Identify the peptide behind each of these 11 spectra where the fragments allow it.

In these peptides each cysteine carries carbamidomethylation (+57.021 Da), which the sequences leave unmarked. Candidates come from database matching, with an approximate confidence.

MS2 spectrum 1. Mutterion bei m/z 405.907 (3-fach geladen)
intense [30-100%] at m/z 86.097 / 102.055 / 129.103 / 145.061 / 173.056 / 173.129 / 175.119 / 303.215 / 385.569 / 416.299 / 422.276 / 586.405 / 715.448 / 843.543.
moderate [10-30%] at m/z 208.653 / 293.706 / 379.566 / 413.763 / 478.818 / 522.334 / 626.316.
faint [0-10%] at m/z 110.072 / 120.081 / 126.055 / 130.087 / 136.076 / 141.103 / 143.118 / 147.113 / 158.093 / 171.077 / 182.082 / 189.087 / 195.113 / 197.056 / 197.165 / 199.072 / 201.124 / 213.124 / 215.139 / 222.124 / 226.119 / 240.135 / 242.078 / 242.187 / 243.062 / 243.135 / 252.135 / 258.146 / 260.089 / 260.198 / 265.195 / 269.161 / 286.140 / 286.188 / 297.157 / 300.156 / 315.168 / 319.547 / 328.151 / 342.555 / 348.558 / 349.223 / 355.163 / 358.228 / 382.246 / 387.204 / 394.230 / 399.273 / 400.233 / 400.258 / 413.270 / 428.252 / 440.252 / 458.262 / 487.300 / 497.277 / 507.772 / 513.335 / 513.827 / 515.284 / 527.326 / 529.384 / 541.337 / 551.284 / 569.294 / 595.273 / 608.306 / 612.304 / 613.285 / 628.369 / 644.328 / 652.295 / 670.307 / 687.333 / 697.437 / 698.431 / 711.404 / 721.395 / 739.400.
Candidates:
1. (+42.01)-ESLKEGIIKR via the M+1 peak (almost certain, 99%)
Monoisotopic mass: 1213.7030 Da
Matched peaks: 175.119 [y1+], 303.215 [y2+], 416.299 [y3+], 208.653 [y3++], 529.384 [y4+], 265.195 [y4++], 586.405 [y5+], 293.706 [y5++], 715.448 [y6+], 358.228 [y6++], 843.543 [y7+], 422.276 [y7++], 478.818 [y8++], 319.547 [y8+++], 522.334 [y9++], 348.558 [y9+++], 158.093 [y1-NH3+], 286.188 [y2-NH3+], 399.273 [y3-NH3+], 697.437 [y6-H2O+], 349.223 [y6-H2O++], 413.270 [y7-H2O++], 413.763 [y7-NH3++], 173.129 [internal SL-CO], 201.124 [internal SL], 240.135 [internal KE-H2O], 242.187 [internal LK], 258.146 [internal KE], 297.157 [internal KEG-H2O], 300.156 [internal EGI], 315.168 [internal KEG], 428.252 [internal LKEG], 458.262 [internal SLKE], 86.097 [immonium L/I], 102.055 [immonium E], 698.431 [y6-H2O+ isotope]

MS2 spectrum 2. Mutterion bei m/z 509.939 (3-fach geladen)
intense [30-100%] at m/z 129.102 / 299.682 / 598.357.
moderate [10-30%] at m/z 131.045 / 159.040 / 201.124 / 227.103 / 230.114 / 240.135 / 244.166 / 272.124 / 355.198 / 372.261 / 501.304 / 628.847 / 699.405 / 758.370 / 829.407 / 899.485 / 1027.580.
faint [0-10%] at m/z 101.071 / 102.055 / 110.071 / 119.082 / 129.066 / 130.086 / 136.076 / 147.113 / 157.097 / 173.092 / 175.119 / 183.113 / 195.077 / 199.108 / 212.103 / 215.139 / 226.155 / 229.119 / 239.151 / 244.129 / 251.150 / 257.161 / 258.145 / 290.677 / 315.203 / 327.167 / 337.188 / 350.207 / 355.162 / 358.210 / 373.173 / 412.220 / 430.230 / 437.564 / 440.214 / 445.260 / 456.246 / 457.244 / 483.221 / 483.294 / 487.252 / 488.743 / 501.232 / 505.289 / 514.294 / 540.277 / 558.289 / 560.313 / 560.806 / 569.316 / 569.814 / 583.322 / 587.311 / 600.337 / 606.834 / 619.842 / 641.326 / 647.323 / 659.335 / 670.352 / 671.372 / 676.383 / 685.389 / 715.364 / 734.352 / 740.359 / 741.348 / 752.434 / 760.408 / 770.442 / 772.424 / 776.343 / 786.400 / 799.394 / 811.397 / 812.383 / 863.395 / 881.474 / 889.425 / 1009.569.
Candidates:
1. (+42.01)-DLTQKEATPEKPK via the M+1 peak (almost certain, 98%)
Monoisotopic mass: 1525.7988 Da
Matched peaks: 147.113 [y1+], 244.166 [y2+], 372.261 [y3+], 501.304 [y4+], 598.357 [y5+], 299.682 [y5++], 699.405 [y6+], 350.207 [y6++], 770.442 [y7+], 899.485 [y8+], 1027.580 [y9+], 514.294 [y9++], 628.847 [y11++], 685.389 [y12++], 129.102 [y1-H2O+], 130.086 [y1-NH3+], 226.155 [y2-H2O+], 483.294 [y4-H2O+], 290.677 [y5-H2O++], 752.434 [y7-H2O+], 881.474 [y8-H2O+], 1009.569 [y9-H2O+], 505.289 [y9-H2O++], 569.316 [y10-H2O++], 569.814 [y10-NH3++], 619.842 [y11-H2O++], 676.383 [y12-H2O++], 173.092 [internal AT], 199.108 [internal TP], 212.103 [internal TQ-H2O], 215.139 [internal LT], 227.103 [internal PE], 230.114 [internal TQ], 240.135 [internal KE-H2O], 257.161 [internal QK], 258.145 [internal KE], 337.188 [internal PEK-H2O], 355.198 [internal PEK], 358.210 [internal TQK], 430.230 [internal KEAT], 456.246 [internal TPEK], 457.244 [internal QKEA], 487.252 [internal TQKE], 101.071 [immonium Q], 102.055 [immonium E]

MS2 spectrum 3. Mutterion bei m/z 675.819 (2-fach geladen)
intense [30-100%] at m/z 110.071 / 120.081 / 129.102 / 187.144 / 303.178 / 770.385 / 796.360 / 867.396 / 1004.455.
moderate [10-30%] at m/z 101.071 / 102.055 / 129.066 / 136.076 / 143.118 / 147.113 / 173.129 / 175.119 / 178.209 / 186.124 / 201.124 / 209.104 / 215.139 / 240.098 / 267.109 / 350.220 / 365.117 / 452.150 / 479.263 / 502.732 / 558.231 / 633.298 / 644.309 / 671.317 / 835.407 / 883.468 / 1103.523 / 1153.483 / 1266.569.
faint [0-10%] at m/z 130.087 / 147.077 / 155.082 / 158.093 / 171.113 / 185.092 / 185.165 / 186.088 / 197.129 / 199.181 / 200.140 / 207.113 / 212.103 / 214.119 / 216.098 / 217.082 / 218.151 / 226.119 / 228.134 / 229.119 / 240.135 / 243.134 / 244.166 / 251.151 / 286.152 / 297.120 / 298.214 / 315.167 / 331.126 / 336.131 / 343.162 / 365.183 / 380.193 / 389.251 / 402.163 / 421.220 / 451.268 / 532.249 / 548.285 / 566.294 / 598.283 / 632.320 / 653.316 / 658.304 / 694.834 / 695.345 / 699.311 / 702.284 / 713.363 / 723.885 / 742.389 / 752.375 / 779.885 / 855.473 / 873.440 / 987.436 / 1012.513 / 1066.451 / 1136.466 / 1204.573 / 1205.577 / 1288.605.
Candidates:
1. (+42.01)-TTVHAYTNDQR via the M+3 peak (almost certain, 99%)
Monoisotopic mass: 1346.6215 Da
Matched peaks: 175.119 [y1+], 303.178 [y2+], 532.249 [y4+], 633.298 [y5+], 796.360 [y6+], 867.396 [y7+], 1004.455 [y8+], 502.732 [y8++], 1103.523 [y9+], 1204.573 [y10+], 158.093 [y1-NH3+], 286.152 [y2-NH3+], 987.436 [y8-NH3+], 331.126 [internal TND], 101.071 [immonium Q], 110.071 [immonium H], 136.076 [immonium Y], 1205.577 [y10+ isotope]

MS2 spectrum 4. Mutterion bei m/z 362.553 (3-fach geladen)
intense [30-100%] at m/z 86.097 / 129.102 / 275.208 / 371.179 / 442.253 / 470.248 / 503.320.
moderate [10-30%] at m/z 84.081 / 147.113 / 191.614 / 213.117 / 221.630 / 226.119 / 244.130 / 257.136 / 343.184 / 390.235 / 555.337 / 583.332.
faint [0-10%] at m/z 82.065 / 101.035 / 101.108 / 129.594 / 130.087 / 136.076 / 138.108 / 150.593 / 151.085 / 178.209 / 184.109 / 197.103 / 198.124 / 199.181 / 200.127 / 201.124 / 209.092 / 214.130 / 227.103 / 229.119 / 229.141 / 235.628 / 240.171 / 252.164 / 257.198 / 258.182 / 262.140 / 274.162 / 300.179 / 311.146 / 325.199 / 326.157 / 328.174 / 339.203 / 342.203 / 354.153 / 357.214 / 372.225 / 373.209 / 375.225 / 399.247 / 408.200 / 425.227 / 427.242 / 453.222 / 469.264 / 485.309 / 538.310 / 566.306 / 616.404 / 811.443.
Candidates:
1. (+42.01)-GRN(+0.98)VLIDKK (highly likely, 90%)
Monoisotopic mass: 1084.6241 Da
Matched peaks: 147.113 [y1+], 275.208 [y2+], 138.108 [y2++], 390.235 [y3+], 503.320 [y4+], 252.164 [y4++], 616.404 [y5+], 129.102 [y1-H2O+], 130.087 [y1-NH3+], 257.198 [y2-H2O+], 258.182 [y2-NH3+], 129.594 [y2-NH3++], 372.225 [y3-H2O+], 373.209 [y3-NH3+], 485.309 [y4-H2O+], 201.124 [internal ID-CO], 229.119 [internal ID], 244.130 [internal DK], 342.203 [internal LID], 357.214 [internal IDK], 84.081 [immonium K-NH3], 86.097 [immonium L/I], 101.108 [immonium K]

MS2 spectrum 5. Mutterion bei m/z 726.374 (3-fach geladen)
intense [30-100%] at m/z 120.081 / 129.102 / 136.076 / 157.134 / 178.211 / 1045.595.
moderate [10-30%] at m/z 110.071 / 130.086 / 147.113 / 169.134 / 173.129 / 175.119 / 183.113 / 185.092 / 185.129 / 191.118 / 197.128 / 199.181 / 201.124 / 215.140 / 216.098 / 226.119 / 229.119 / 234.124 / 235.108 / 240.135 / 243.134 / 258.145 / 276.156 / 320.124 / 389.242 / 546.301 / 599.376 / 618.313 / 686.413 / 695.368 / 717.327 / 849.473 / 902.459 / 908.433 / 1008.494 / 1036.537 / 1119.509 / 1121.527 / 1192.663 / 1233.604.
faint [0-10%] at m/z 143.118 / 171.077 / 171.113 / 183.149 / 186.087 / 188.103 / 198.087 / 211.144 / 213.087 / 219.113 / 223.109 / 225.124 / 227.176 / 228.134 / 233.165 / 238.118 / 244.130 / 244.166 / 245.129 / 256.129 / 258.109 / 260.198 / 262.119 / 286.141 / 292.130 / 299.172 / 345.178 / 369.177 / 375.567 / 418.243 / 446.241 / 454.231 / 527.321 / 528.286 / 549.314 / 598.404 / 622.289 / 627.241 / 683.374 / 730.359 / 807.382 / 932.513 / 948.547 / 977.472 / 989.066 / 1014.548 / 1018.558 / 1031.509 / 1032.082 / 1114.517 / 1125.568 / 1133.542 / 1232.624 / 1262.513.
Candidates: none found

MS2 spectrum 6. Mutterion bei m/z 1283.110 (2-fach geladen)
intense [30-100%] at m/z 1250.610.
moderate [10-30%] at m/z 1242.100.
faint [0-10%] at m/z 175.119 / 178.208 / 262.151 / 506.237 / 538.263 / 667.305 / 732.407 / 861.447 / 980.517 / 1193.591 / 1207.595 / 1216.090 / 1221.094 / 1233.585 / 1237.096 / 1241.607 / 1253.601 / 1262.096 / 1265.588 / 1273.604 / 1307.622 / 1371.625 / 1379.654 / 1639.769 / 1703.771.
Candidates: none found

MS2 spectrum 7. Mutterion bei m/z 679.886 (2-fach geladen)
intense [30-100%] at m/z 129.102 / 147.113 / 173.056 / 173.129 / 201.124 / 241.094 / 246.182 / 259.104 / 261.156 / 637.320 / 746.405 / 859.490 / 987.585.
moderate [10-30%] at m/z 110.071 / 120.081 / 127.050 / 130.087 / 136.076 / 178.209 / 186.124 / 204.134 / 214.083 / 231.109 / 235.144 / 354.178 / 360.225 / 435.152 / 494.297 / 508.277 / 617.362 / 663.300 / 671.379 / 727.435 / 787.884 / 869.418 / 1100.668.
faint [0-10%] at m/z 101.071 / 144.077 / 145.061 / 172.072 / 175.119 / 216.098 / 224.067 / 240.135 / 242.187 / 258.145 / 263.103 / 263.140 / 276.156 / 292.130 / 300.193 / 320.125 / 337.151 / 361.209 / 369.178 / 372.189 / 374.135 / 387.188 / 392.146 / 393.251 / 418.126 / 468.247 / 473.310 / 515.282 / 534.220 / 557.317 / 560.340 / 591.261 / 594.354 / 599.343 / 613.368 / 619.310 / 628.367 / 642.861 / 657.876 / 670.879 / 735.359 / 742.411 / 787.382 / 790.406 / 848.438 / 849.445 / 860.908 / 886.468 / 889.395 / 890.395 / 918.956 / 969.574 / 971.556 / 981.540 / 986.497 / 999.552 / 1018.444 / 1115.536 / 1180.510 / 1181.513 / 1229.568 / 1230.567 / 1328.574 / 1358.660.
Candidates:
1. EEIKKILN(+0.98)NEK (about even, 45%)
2. EEIKKILNN(+0.98)EK (about even, 45%)
The peaks do not settle the modification site.
Matched peaks (top candidate): 147.113 [y1+], 276.156 [y2+], 859.490 [y7+], 987.585 [y8+], 494.297 [y8++], 1100.668 [y9+], 628.367 [b5+], 129.102 [y1-H2O+], 130.087 [y1-NH3+], 258.145 [y2-H2O+], 372.189 [y3-H2O+], 670.879 [precursor-H2O++]

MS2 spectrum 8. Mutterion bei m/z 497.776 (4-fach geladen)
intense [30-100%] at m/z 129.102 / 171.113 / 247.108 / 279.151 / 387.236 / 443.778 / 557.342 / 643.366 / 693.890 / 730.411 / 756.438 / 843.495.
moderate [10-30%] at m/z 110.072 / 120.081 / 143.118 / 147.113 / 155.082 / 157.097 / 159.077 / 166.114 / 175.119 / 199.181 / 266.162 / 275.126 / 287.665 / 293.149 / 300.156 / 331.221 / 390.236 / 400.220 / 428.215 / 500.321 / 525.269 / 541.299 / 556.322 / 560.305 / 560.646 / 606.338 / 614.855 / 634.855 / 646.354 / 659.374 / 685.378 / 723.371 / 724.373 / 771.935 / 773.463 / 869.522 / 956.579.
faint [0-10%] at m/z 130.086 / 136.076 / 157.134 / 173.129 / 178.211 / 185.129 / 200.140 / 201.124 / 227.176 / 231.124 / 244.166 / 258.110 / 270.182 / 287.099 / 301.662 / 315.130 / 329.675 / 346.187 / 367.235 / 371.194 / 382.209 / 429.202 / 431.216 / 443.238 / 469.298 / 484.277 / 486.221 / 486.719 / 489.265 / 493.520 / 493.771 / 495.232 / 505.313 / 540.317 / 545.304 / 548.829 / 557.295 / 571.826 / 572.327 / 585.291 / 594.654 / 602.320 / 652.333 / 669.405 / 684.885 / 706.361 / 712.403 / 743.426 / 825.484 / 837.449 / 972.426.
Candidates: no peptide assigned

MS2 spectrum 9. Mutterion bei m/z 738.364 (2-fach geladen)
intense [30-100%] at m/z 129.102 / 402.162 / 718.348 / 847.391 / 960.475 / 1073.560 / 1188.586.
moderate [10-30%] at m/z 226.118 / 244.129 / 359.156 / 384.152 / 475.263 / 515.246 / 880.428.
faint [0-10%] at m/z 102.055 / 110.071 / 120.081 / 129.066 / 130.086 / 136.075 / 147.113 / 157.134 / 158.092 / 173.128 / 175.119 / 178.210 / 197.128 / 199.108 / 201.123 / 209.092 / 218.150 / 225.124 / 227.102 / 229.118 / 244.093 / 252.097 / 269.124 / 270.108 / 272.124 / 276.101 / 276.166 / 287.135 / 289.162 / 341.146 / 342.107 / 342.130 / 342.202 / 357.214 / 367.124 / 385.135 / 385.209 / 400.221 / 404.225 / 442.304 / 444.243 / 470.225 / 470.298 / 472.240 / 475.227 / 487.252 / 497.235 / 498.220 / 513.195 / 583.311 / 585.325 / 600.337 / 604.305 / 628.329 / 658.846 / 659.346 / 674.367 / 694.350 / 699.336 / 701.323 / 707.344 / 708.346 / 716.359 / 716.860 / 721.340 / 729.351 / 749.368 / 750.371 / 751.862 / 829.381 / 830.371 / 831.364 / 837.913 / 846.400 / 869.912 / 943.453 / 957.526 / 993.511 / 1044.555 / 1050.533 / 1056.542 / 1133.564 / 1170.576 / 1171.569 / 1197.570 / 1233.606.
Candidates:
1. (+42.01)-DKDLIENEAQTR via the M+2 peak (almost certain, 99%)
Monoisotopic mass: 1472.7107 Da
Matched peaks: 175.119 [y1+], 276.166 [y2+], 404.225 [y3+], 475.263 [y4+], 604.305 [y5+], 718.348 [y6+], 847.391 [y7+], 960.475 [y8+], 1073.560 [y9+], 1188.586 [y10+], 658.846 [y11++], 158.092 [y1-NH3+], 701.323 [y6-NH3+], 829.381 [y7-H2O+], 830.371 [y7-NH3+], 943.453 [y8-NH3+], 1056.542 [y9-NH3+], 1170.576 [y10-H2O+], 1171.569 [y10-NH3+], 201.123 [internal DL-CO], 229.118 [internal DL], 244.093 [internal EN], 244.129 [internal KD], 342.202 [internal DLI], 357.214 [internal KDL], 470.298 [internal KDLI], 102.055 [immonium E], 659.346 [y11++ isotope], 831.364 [y7-NH3+ isotope]

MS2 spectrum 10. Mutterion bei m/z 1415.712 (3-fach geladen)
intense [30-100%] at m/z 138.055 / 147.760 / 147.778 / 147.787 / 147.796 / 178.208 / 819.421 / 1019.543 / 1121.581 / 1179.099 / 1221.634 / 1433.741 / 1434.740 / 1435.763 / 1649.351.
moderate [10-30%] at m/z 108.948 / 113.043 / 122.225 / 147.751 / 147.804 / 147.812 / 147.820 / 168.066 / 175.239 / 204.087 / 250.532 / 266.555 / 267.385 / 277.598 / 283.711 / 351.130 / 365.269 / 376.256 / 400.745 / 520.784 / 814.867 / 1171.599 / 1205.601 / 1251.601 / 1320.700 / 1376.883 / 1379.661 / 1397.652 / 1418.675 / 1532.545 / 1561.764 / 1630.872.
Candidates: none found

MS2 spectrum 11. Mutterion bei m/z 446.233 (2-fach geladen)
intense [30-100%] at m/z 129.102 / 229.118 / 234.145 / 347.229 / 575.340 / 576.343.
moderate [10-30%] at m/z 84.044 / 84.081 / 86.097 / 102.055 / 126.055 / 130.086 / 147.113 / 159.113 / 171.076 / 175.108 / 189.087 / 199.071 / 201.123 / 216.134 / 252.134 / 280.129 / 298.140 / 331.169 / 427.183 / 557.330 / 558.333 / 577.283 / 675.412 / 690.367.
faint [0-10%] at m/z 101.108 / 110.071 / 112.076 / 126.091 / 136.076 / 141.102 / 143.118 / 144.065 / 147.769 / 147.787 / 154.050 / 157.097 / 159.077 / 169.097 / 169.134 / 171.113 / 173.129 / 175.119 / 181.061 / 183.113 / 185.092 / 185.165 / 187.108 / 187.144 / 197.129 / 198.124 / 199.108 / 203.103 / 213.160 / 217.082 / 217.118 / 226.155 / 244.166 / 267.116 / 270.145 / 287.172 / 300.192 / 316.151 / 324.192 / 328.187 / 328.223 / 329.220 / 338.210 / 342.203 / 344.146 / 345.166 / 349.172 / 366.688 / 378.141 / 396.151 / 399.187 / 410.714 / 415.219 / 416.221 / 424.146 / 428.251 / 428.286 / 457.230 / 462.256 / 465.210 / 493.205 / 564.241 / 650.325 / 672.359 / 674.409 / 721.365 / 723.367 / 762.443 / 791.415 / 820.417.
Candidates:
1. AEIN(+0.98)DLSK via the M+1 peak (highly likely, 90%)
Monoisotopic mass: 889.4393 Da
Matched peaks: 147.113 [y1+], 234.145 [y2+], 347.229 [y3+], 462.256 [y4+], 577.283 [y5+], 690.367 [y6+], 129.102 [y1-H2O+], 130.086 [y1-NH3+], 216.134 [y2-H2O+], 217.118 [y2-NH3+], 329.220 [y3-H2O+], 672.359 [y6-H2O+], 298.140 [internal DLS-H2O], 316.151 [internal DLS], 344.146 [internal IN(+0.98)D], 457.230 [internal IN(+0.98)DL], 84.044 [immonium E-H2O], 84.081 [immonium K-NH3], 86.097 [immonium L/I], 101.108 [immonium K], 102.055 [immonium E]

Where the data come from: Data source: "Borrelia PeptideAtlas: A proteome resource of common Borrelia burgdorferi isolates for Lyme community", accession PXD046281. Sample species: Borreliella burgdorferi. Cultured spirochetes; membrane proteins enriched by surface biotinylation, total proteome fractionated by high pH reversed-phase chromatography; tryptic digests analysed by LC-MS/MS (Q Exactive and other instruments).